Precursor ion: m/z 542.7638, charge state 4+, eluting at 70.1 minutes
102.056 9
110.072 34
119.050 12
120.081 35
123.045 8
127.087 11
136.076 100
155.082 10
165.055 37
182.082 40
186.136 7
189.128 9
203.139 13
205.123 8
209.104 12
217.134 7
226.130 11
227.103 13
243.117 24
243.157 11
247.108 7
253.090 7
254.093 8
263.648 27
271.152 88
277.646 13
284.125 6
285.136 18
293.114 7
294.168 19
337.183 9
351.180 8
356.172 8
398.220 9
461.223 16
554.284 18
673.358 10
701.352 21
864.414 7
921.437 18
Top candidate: RHPYFYGPELLFHAEEY, probability 90%
Modified residues: none
Chemical formula: C105H138N24O27
Monoisotopic mass: 2167.0163 Da
Precursor error: +4.5 ppm
Intensity explained: 60%
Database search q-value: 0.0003
From protein: Albumin (ALB, P35747)
Protein positions: 168-184
Protein's organism: Equus caballus
Neutral mass: 2167.026 Da
Order not fixed by the main ion series: R1-H2, P3-Y4, P8-E16
Annotated peaks:
102.056 9 Imm-E
110.072 34 Imm-H
119.050 12 ?
120.081 35 Imm-F
123.045 8 ?
127.087 11 GP-CO internal
136.076 100 Imm-Y
155.082 10 GP internal
165.055 37 ?
182.082 40 y1+
186.136 7 ?
189.128 9 ?
203.139 13 ?
205.123 8 ?
209.104 12 HA internal
217.134 7 ?
226.130 11 ?
227.103 13 PE internal
243.117 24 ?
243.157 11 ?
247.108 7 ?
253.090 7 ?
254.093 8 ?
263.648 27 ?
271.152 88 ?
277.646 13 b4++
284.125 6 GPE internal
285.136 18 FH internal
293.114 7 y2-H2O+
294.168 19 b2+
337.183 9 ?
351.180 8 b5++
356.172 8 FHA internal
398.220 9 LFH internal
461.223 16 b7++
554.284 18 b4+
673.358 10 a5+
701.352 21 b5+
864.414 7 b6+
921.437 18 b7+

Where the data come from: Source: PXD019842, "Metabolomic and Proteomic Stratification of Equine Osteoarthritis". The biological source of the sample is Equus caballus. Synovial fluid from horses with varying osteoarthritis severity was analysed by label-free proteomics, both native and after ProteoMiner depletion. The study aims to find protein markers that stratify osteoarthritis severity. Sample conditions: material: synovial fluid; extract: ProteoMiner depleted. Cleaved with trypsin. Instrument used: Q Exactive.